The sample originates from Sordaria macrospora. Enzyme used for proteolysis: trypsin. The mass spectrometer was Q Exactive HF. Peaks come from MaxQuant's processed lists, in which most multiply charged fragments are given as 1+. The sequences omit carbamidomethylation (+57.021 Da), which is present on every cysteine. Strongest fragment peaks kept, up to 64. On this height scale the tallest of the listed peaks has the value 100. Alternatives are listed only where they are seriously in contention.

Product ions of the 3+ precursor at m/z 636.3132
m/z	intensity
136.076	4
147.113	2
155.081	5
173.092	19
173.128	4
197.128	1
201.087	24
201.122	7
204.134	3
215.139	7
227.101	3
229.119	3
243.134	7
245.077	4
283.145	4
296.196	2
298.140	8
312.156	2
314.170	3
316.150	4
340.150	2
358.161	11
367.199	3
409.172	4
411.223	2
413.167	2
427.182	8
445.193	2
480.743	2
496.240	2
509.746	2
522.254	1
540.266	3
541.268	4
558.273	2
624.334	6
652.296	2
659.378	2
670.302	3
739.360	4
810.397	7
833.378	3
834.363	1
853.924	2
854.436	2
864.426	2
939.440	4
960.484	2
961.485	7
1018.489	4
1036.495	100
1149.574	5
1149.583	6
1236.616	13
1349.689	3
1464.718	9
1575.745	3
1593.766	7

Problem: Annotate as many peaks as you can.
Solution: 147.113 y1; 204.134 y2; 367.199 y3; 496.240 y4; 624.334 y5; 739.360 y6; 810.397 y7; 939.440 y8; 1036.495 y9; 1149.574 y10; 1236.616 y11; 1349.689 y12; 1464.718 y13; 1593.766 y14; 853.924 y15++; 201.087 b2; 314.170 b3; 1018.489 y9-H2O; 509.746 y9-H2O++; 1575.745 y14-H2O; 173.092 a2; 173.128 internal LS-CO; 201.122 internal LS; 215.139 internal EL-CO; 227.101 internal PE; 229.119 internal DL; 243.134 internal EL; 245.077 internal ED; 298.140 internal PEA; 316.150 internal DLS; 340.150 internal LED-H2O; 358.161 internal LED; 411.223 internal LPEA; 413.167 internal PEAD; 445.193 internal EDLS; 670.302 internal PEADKE; 136.076 immonium Y

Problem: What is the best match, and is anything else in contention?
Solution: AELEDLSLPEADKEYGK
Confidence: secure, 99%

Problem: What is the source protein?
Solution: Carboxypeptidase (SMACR_01911, A0A8S8ZX07), residues 496 to 512.

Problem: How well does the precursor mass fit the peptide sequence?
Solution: The m/z should be 636.3142 in theory, so the error is -1.6 ppm.